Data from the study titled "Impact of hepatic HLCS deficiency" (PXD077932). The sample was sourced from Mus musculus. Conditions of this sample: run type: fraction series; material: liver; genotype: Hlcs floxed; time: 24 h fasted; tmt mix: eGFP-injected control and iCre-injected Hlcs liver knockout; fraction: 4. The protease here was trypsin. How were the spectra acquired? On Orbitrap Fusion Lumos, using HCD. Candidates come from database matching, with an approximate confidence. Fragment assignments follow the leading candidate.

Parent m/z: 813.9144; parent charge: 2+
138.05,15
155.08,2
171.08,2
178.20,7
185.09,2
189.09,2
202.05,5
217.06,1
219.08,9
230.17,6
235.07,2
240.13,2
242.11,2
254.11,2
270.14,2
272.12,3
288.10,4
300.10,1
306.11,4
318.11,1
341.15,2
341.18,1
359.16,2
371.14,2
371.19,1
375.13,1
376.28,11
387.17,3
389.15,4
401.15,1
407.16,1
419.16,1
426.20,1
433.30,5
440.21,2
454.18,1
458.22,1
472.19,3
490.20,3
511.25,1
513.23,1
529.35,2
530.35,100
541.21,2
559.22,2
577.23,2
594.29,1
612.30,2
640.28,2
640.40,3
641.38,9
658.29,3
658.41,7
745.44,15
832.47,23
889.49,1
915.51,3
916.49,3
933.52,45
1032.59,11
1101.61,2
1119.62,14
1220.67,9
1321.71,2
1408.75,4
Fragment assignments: 376.28 y1; 433.30 y2; 530.35 y3; 658.41 y4; 745.44 y5; 832.47 y6; 933.52 y7; 1032.59 y8; 1119.62 y9; 1220.67 y10; 1321.71 y11; 1408.75 y12; 219.08 b2; 306.11 b3; 407.16 b4; 640.40 y4-18; 641.38 y4-17; 915.51 y7-18; 916.49 y7-17; 1101.61 y9-18; 155.08 b2-64; 242.11 b3-64; 288.10 b3-18; 389.15 b4-18; 490.20 b5-18; 577.23 b6-18; 171.08 int ST-18; 189.09 int ST; 217.06 int M[Oxidation]S-18; 235.07 int M[Oxidation]S; 230.17 tag ion
Peptide candidates:
1) AM[Oxidation]STTSVTSSQPGK[TMT6plex] (confident)
Modified residues: oxidation on M2 and a TMT 6/10/11-plex tag on K14; Formula: C63[13C]4H116N17[15N]O26S; Theoretical neutral mass: 1625.8133 Da; Precursor error: +0.6 ppm; Backbone bonds with an ion: 12 of 13; From protein: Drebrin-like protein (Dbnl, Q62418); Species: Mus musculus; Precursor neutral mass: 1625.814 Da; Residues the ladder does not order: A1-M2